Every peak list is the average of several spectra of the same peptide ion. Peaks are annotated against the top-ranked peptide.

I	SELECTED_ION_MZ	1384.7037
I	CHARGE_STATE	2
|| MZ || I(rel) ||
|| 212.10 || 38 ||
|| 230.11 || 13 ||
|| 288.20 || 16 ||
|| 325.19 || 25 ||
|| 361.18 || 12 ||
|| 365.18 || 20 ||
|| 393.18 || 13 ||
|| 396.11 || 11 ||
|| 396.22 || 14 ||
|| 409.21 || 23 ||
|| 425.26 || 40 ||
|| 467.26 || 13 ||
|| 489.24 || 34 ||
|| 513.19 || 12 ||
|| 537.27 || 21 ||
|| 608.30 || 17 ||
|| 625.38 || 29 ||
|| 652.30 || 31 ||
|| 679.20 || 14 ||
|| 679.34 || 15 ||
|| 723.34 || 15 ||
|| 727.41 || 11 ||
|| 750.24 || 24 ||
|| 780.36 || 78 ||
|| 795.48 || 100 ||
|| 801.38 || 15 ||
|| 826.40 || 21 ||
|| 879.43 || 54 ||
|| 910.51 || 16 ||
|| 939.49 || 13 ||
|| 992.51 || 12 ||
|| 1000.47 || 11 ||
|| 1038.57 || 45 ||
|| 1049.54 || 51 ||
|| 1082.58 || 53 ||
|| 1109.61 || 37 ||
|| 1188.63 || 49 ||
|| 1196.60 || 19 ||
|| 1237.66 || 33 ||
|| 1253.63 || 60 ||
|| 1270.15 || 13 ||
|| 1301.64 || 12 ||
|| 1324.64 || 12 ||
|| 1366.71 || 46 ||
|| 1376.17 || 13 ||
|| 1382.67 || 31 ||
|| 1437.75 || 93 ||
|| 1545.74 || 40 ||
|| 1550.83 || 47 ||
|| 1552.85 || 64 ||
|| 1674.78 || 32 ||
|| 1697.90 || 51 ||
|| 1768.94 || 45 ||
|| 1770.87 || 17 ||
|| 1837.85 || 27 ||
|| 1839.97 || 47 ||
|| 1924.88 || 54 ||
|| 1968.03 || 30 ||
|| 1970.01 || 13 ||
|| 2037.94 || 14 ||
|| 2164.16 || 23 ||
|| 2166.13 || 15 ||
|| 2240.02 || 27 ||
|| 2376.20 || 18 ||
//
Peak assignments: 212.10 is b3-H2O, 230.11 is b3, 288.20 is y2, 325.19 is internal PVQ, 365.18 is a4, 393.18 is b4, 396.22 is internal PVQA, 409.21 is internal PDPV, 425.26 is y3, 467.26 is internal PVQAA, 537.27 is internal PDPVQ, 608.30 is internal PDPVQA, 625.38 is y5, 795.48 is y7, 801.38 is b8, 910.51 is y8, 1000.47 is b10, 1038.57 is y10, 1082.58 is y21++, 1109.61 is y11, 1188.63 is y23++, 1237.66 is y12, 1270.15 is y24++, 1366.71 is y13, 1437.75 is y14, 1550.83 is y15, 1697.90 is y16, 1768.94 is y17, 1839.97 is y18, 1968.03 is y19, 2164.16 is y21
Hits:
  GTAYPDPVQAAFIAEQAGADGITVHLR, 99%
Theoretical neutral mass: 2767.3929 Da
Bond coverage: 18 of 26
Organism: Escherichia coli
Stretches of unproven order: G1-A3, P5-D6, P7-V8, G18-A19, G21-I22, T23-V24, L26-R27

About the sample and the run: Sampled organism(s): Escherichia coli. Fragmentation was done with HCD.